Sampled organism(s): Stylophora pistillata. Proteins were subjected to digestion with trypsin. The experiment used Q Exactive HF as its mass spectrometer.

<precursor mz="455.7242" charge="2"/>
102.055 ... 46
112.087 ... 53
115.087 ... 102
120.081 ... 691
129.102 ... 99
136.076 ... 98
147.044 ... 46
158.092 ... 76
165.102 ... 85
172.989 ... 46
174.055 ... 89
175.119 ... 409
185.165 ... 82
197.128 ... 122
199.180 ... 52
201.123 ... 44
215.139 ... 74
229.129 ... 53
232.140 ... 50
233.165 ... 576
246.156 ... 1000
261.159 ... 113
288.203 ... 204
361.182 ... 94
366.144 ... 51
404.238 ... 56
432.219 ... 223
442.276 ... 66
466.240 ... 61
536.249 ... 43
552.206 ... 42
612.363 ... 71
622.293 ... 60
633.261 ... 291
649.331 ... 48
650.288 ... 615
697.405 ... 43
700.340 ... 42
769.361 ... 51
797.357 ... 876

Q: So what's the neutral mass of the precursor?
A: 909.434 Da, calculated as (m/z − 1.00728) × 2.

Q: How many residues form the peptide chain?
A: Its length is 7 residues.

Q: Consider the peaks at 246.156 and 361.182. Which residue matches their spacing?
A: A gap of 115.026 fits aspartate (D), residue mass 115.027.

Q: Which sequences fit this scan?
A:
1) IFW(diox)ADAR | very likely, 90%

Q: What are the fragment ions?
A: imm R-NH3 at 112.087, imm F at 120.081, y1-NH3 at 158.092, y1 at 175.119, y2-NH3 at 229.129, a2 at 233.165, y2 at 246.156, b2 at 261.159, y3 at 361.182, int FW(diox) at 366.144, y4 at 432.219, int FW(diox)AD at 552.206, y5-NH3 at 633.261, y5 at 650.288, y6 at 797.357

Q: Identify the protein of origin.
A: Low-density lipoprotein receptor-related protein 8 (LRP8, A0A2B4RUZ0), residues 763 to 769 (not unique: other genes encoding it, 1).

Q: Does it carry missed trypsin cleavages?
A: None present.